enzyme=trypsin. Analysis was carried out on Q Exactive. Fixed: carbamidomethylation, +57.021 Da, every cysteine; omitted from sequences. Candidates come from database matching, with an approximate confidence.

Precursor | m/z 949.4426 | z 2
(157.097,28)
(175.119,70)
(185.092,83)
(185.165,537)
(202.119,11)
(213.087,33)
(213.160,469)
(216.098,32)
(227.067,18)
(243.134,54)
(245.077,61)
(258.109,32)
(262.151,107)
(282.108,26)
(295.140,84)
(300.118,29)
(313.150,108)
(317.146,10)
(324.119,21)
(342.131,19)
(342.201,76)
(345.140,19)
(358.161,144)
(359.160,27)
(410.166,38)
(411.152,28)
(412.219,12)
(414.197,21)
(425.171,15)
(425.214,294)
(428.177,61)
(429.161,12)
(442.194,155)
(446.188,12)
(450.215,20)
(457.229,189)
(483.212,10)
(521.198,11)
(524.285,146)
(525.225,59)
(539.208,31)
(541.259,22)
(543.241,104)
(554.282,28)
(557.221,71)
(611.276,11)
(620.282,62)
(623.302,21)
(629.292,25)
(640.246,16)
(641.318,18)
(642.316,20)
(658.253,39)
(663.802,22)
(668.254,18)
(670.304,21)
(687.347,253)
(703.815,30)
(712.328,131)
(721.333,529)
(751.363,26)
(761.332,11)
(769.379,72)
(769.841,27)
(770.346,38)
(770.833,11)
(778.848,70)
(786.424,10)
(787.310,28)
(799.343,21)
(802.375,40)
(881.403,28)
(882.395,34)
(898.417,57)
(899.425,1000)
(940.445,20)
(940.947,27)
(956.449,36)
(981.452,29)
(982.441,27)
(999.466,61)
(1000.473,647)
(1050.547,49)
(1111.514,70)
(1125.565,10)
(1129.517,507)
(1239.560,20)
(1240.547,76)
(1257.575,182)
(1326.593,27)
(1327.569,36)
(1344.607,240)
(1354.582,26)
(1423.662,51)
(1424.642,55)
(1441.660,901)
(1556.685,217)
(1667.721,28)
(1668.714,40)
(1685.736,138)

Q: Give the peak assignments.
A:
  175.12 y1 +R
  262.15 y2 +S
  425.21 y3 +Y
  524.29 y4 +V
  687.35 y5 +Y
  802.38 y6 +D
  899.43 y7 +P
  1000.47 y8 +T
  1129.52 y9 +E
  1344.61 y11 +TN
  1441.66 y12 +P
  721.33 y12++
  1556.69 y13 +D
  778.85 y13++
  1685.74 y14 +E
  213.16 b2 +VL
  342.20 b3 +E
  457.23 b4 +D
  554.28 b5 +P
  769.38 b7 +TN
  898.42 b8 +E
  999.47 b9 +T
  882.40 y7-NH3
  1111.51 y9-H2O
  1326.59 y11-H2O
  1327.57 y11-NH3
  663.80 y11-H2O++
  1423.66 y12-H2O
  1424.64 y12-NH3
  712.33 y12-H2O++
  769.84 y13-H2O++
  1667.72 y14-H2O
  1668.71 y14-NH3
  751.36 b7-H2O
  981.45 b9-H2O
  982.44 b9-NH3
  185.17 a2
  940.45 prec-H2O++
  185.09 int DP-CO
  213.09 int DP
  216.10 int TN
  227.07 int ED-H2O
  243.13 int LE
  245.08 int ED
  295.14 int PTN-H2O
  313.15 int PTN
  324.12 int EDP-H2O
  342.13 int EDP
  345.14 int TNE
  358.16 int LED
  428.18 int DPTN
  442.19 int PTNE
  446.19 int TNET
  543.24 int PTNET
  770.35 y13-H2O++ isotope
  940.95 prec-H2O++ isotope

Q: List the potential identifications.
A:
#1 VLEDPTNETPDYVYSR: 0.99

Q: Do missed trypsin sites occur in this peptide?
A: None.

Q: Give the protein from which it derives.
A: Argininosuccinate synthase (argG, A0ABX6EJS6, Methylocystis rosea), residues 199 to 214.

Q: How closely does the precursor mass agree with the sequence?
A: The calculated m/z is 949.4443, so the error is -1.8 ppm.